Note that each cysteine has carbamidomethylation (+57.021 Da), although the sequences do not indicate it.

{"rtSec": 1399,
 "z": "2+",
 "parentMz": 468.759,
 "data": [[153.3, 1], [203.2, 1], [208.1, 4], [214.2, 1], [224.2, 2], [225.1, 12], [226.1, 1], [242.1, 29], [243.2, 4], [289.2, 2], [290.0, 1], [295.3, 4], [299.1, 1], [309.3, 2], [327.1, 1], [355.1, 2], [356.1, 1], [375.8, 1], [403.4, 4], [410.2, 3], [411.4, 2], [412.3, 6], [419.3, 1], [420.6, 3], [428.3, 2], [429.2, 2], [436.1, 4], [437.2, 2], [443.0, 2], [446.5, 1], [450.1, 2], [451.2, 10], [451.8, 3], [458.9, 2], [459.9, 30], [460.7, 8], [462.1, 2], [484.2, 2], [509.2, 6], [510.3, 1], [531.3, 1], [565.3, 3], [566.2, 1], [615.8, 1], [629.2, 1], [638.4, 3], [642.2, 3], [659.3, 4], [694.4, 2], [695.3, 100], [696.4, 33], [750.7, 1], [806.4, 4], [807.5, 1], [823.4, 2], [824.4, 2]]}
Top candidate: LQGEVDAAK[Label:13C(6)] (0.99)
Modifications: a heavy SILAC label on K9; Monoisotopic mass: 935.5019 Da; Explained intensity: 68%; Backbone bonds with an ion: 4 of 8; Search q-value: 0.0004; Protein's organism: Mus musculus; Neutral mass: 935.503 Da
Peak identities:
295.3: y3+
638.4: y6+
695.3: y7+
823.4: y8+
412.3: y8++
242.1: b2+
642.2: b6+
806.4: y8-NH3+
225.1: b2-NH3+
459.9: precursor-H2O++
696.4: y7+ iso1
807.5: y8-NH3+ iso1

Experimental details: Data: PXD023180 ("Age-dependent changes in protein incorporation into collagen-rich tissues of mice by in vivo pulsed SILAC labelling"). Species sampled: Mus musculus. The sample: treatment: pulsed SILAC heavy lysine diet. The digesting enzyme was trypsin. The fragments were produced by CID. Fragment tolerance: 0.5 m/z.